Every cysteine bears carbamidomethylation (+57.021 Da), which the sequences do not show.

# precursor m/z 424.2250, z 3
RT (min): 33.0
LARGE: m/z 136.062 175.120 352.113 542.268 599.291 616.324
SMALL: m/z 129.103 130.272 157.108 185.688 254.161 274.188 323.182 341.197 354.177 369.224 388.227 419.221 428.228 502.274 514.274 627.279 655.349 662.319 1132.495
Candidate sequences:
  RPSSNLNNNVR (99%)
Error: -0.5 ppm
Protein match: G patch domain-containing protein 2 (GPATCH2, Q9NW75)
Neutral mass: 1269.653 Da
Stretches of unproven order: R1-P2
Peaks accounted for: 157.11: y1-H2O | 175.12: y1 | 254.16: b2 | 274.19: y2 | 323.18: b3-H2O | 341.20: b3 | 388.23: y3 | 428.23: b4 | 502.27: y4 | 514.27: a5 | 542.27: b5 | 599.29: y5-NH3 | 616.32: y5 | 655.35: b6

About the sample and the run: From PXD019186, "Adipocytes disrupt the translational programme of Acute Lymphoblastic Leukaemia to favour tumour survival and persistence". The sample under study is from Homo sapiens. The sample: strain: Nalm-6; material: leukaemia cells isolated from co-culture; health: acute lymphoblastic leukaemia; medium: RPMI 1640 with 10% FBS; extract: phosphopeptides (TiO2 enrichment). Protease: trypsin. Acquired on Q Exactive.